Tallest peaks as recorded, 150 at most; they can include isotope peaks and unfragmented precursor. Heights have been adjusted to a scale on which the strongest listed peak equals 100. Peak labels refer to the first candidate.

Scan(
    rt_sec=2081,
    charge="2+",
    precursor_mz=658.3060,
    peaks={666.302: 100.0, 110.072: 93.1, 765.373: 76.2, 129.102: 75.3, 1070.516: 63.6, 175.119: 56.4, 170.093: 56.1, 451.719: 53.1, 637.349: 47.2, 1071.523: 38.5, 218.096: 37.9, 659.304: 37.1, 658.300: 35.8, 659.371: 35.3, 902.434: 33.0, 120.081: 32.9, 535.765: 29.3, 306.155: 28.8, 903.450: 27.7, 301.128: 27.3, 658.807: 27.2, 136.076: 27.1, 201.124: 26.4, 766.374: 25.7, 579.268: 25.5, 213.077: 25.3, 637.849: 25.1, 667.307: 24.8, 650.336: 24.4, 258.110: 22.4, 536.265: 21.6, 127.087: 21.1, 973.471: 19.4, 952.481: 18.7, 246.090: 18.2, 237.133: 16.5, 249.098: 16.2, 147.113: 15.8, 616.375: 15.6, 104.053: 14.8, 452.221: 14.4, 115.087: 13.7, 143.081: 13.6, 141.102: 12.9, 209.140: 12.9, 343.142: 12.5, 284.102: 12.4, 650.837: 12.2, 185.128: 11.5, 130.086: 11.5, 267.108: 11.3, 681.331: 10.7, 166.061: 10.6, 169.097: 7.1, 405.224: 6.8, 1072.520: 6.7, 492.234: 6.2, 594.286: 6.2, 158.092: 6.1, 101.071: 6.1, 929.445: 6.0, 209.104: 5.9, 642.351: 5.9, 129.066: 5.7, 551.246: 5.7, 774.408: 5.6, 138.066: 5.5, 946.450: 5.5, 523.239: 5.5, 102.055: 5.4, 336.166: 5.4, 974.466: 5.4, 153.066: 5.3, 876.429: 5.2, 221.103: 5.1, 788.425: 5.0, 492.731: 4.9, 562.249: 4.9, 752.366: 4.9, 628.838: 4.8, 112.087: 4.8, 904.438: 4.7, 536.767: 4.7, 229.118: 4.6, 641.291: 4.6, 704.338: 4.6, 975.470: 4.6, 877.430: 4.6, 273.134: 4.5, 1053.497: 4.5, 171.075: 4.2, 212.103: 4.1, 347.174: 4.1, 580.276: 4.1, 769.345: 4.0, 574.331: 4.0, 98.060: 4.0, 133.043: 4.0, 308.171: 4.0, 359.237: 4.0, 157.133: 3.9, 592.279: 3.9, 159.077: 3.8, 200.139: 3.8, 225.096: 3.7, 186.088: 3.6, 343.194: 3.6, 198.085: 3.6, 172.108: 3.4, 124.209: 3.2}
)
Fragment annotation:
Imm-M 104.053
Imm-H 110.072
Imm-R-NH3 112.087
Imm-F 120.081
Imm-C(cam) 133.043
internal PA-CO 141.102
y1-NH3 158.092
internal PA 169.097
y1 175.119
internal AH 209.104
internal HV-CO 209.140
a2 218.096
internal HV 237.133
b2 246.090
internal PAH 306.155
internal AHV 308.171
b3 343.142
internal PAHV 405.224
y7²⁺ 451.719
y7²⁺ iso1 452.221
y9²⁺ 535.765
y9²⁺ iso1 536.265
y9²⁺ iso2 536.767
b5 551.246
y4-NH3 562.249
y4 579.268
y4 iso1 580.276
y10-H2O²⁺ 592.279
y5 666.302
y5 iso1 667.307
y6 765.373
y6 iso1 766.374
y7 902.434
y8 973.471
y8 iso1 974.466
y8 iso2 975.470
y9-NH3 1053.497
y9 1070.516
y9 iso1 1071.523
y9 iso2 1072.520
Leading candidate: NMPAHVSPC[Carbamidomethyl]FR
Match confidence: 99%
Mods: carbamidomethylation on C9 | Chemical formula: C56H86N18O15S2 | Precursor mass error: +1.0 ppm | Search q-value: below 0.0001 | Protein match: Small ribosomal subunit protein uS17 (DPMN_011404, A0A9D4S2G2) | Protein positions: 119-129 | Organism: Dreissena polymorpha

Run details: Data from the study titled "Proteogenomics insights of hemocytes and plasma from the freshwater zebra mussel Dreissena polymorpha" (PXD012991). The material is from Dreissena polymorpha. The proteins underwent trypsin digestion. The peptides were measured on Q Exactive.